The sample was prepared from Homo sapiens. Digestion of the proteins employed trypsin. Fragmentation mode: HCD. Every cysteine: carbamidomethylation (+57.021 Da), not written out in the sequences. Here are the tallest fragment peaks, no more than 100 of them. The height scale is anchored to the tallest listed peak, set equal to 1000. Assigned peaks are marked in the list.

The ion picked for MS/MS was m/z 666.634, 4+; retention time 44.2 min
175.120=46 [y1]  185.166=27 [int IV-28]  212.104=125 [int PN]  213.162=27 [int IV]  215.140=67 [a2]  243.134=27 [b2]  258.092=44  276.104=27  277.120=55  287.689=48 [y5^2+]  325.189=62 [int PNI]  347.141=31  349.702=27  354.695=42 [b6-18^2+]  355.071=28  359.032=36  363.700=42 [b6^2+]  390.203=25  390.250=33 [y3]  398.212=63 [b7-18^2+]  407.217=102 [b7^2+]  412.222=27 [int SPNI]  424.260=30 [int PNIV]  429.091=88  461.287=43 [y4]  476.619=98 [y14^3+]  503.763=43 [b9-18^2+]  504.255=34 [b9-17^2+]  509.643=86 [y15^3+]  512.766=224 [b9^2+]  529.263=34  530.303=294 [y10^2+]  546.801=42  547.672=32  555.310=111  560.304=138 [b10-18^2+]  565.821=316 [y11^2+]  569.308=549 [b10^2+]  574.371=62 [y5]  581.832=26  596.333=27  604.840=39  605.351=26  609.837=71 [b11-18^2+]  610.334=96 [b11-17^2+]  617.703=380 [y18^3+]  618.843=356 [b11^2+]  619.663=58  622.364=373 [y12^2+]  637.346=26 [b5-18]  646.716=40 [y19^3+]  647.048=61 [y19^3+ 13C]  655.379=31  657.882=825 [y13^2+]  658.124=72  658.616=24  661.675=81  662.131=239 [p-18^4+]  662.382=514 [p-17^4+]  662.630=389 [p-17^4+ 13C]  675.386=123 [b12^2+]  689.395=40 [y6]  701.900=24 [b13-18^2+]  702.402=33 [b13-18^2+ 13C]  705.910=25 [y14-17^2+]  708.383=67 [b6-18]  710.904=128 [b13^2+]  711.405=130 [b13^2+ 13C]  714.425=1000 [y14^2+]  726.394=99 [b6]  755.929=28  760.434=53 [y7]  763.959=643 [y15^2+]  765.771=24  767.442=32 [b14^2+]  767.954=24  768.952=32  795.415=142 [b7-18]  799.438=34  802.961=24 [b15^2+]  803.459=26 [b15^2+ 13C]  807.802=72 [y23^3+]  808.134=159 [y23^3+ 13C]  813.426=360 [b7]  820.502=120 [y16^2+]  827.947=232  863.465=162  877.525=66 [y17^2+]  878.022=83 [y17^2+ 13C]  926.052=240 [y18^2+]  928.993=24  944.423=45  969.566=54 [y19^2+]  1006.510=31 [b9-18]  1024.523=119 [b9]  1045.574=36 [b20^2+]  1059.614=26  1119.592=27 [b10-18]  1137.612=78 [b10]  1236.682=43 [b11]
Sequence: ELQRQASPNIVIALAGNKADLASKR (prob. 99%)
PTMs: none | Calculated mass: 2662.4878 Da | Intensity explained: 86% | Organism: Homo sapiens | Stretches of unproven order: E1-L2, Q3-A6, G16-K18, S23-K24